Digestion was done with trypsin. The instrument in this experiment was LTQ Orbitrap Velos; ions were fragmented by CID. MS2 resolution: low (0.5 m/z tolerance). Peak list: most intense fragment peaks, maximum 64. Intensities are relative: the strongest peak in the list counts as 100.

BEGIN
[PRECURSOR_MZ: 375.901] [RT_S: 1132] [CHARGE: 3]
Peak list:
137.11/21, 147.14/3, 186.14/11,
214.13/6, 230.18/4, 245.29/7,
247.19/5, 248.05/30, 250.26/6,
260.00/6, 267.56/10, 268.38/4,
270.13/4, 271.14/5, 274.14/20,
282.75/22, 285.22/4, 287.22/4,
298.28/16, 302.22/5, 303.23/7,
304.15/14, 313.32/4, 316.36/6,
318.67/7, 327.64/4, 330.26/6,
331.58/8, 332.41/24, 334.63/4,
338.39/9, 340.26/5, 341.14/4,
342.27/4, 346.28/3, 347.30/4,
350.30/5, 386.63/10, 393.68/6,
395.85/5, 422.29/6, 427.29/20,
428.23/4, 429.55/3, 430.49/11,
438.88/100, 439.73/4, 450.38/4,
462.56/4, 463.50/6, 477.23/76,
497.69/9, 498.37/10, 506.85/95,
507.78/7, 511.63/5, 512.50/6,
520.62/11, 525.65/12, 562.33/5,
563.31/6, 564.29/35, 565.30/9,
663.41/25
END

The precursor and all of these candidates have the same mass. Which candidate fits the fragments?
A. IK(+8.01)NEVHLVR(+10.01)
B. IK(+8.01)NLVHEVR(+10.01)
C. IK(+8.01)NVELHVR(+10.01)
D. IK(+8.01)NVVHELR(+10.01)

D (IK(+8.01)NVVHELR(+10.01)).

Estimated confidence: 99%
Marked peaks: y_2 = 298.28, y_3 = 427.29, y_4 = 564.29, y_4++ = 282.75, y_5 = 663.41, y_5++ = 332.41, y_7++ = 438.88, y_8++ = 506.85, y_8+++ = 338.39, b_2 = 250.26, b_5 = 562.33, y_3 iso1 = 428.23, y_4 iso1 = 565.30